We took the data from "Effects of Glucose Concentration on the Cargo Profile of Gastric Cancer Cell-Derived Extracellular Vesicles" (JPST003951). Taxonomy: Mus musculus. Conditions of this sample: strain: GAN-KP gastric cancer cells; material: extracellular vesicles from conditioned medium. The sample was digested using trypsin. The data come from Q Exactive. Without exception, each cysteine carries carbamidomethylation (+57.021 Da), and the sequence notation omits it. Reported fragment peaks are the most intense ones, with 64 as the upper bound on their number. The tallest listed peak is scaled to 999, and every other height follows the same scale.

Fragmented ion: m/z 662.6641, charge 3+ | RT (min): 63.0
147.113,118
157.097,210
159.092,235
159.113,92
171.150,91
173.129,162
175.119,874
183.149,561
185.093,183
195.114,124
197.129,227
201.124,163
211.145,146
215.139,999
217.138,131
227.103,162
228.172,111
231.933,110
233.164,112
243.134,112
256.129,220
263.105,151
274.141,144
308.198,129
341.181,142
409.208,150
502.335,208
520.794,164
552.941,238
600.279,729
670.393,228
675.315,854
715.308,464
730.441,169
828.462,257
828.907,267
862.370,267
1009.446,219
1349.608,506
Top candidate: ELSPPLPDKFFDYFDR
Estimated confidence: 0.99
Mods: none; Molecular formula: C95H132N20O27; Precursor mass error: +6.7 ppm; Explained intensity: 73%; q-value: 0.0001; Source protein: Phosphatidylcholine:ceramide cholinephosphotransferase 2 (Sgms2, Q9D4B1)
Interpreted peaks: 175.119: y_1, 600.279: y_4, 715.308: y_5, 862.370: y_6, 1009.446: y_7, 1349.608: y_10, 675.315: y_10^2+, 828.907: y_13^2+, 552.941: y_13^3+, 243.134: b_2, 409.208: b_4-18, 215.139: a_2, 157.097: internal-SP-28, 173.129: internal-LS-28, 183.149: internal-PL-28, 185.093: internal-SP, 195.114: internal-PP, 201.124: internal-LS, 211.145: internal-PL, 263.105: internal-FD, 308.198: internal-PPL, 341.181: internal-PDK